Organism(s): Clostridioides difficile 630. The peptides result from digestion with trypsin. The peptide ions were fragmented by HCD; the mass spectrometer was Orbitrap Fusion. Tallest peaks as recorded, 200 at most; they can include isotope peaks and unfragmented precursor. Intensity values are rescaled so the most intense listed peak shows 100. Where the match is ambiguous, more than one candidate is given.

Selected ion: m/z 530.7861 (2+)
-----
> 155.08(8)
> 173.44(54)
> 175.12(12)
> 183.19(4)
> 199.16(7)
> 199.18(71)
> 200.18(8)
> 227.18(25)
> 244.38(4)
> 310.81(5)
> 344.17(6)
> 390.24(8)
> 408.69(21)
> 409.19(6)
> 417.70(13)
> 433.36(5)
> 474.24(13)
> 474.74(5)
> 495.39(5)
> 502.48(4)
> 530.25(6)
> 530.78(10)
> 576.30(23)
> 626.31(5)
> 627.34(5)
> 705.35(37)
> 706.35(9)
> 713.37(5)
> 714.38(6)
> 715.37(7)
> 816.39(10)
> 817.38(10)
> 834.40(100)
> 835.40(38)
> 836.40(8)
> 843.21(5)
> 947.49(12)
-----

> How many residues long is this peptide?
Residue count: 9.

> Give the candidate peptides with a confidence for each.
{"LIEEGEKSR": "firm"}

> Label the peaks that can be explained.
y_1 +R: 175.12
y_3 +KS: 390.24
y_5 +GE: 576.30
y_6 +E: 705.35
y_7 +E: 834.40
y_7++: 417.70
y_8 +I: 947.49
y_8++: 474.24
b_2 +LI: 227.18
y_6-H2O++: 344.17
y_7-H2O: 816.39
y_7-NH3: 817.38
y_7-H2O++: 408.69
a_2: 199.18
p++: 530.78
a_2 M+1: 200.18
y_7-H2O++ M+1: 409.19
y_8++ M+1: 474.74
y_7 M+1: 835.40
y_7 M+2: 836.40

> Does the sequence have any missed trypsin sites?
The enzyme failed to cut after K7, giving a count of 1.

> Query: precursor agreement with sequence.
By calculation the m/z is 530.7853, which means an error of +1.5 ppm.

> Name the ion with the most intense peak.
The identity of the m/z 834.40 peak is y_7: the last 7 residues (EEGEKSR), charge 1+.

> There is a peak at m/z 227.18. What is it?
m/z: 227.18 | Ion: b_2 | Description: the first 2 residues (LI), charge 1+